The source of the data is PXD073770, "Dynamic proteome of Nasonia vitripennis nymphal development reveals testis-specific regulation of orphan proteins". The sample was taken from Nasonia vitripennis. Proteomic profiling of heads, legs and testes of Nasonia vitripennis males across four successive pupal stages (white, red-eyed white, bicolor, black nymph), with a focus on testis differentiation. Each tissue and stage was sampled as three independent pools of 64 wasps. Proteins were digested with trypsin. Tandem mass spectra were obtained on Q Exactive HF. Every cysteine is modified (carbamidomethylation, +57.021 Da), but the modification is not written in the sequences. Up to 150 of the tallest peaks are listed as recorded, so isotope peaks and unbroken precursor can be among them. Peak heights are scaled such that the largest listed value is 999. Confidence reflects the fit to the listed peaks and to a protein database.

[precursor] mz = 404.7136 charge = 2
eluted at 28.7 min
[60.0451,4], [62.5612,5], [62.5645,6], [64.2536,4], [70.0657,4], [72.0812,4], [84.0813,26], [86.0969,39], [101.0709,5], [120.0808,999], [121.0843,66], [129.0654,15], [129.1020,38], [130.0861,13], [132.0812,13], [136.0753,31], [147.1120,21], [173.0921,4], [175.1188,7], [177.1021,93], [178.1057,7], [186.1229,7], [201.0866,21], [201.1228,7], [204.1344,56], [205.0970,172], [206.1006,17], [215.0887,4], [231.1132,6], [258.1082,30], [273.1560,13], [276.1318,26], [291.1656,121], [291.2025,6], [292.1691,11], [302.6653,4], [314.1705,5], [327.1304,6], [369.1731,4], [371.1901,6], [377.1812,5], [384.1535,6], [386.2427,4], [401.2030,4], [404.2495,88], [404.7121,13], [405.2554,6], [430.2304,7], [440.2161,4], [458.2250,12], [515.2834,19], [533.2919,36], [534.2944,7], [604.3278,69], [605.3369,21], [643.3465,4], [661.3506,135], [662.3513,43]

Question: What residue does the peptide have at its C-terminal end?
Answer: Lysine, symbol K.

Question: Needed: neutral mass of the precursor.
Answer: The neutral mass is 807.413 Da, from (m/z − 1.00728) × 2.

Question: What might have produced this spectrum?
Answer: FGAELSGK - 99%

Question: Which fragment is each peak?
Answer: y1 = 147.1120; y2 = 204.1344; y3 = 291.1656; y5 = 533.2919; y6 = 604.3278; y6++ = 302.6653; y7 = 661.3506; b2 = 205.0970; b3 = 276.1318; y1-H2O = 129.1020; y1-NH3 = 130.0861; y2-H2O = 186.1229; y3-H2O = 273.1560; y4-H2O = 386.2427; y5-H2O = 515.2834; y7-H2O = 643.3465; a2 = 177.1021; precursor++ = 404.7121; GA-CO internal = 101.0709; GA internal = 129.0654; AE-CO internal = 173.0921; AE internal = 201.0866; LS internal = 201.1228; GAE internal = 258.1082; AEL internal = 314.1705; GAEL internal = 371.1901; AELS internal = 401.2030; imm. S = 60.0451; imm. K-NH3 = 84.0813; imm. L/I = 86.0969; imm. F = 120.0808; imm. F M+1 = 121.0843; a2 M+1 = 178.1057; b2 M+1 = 206.1006; y3 M+1 = 292.1691; y5 M+1 = 534.2944; y6 M+1 = 605.3369; y7 M+1 = 662.3513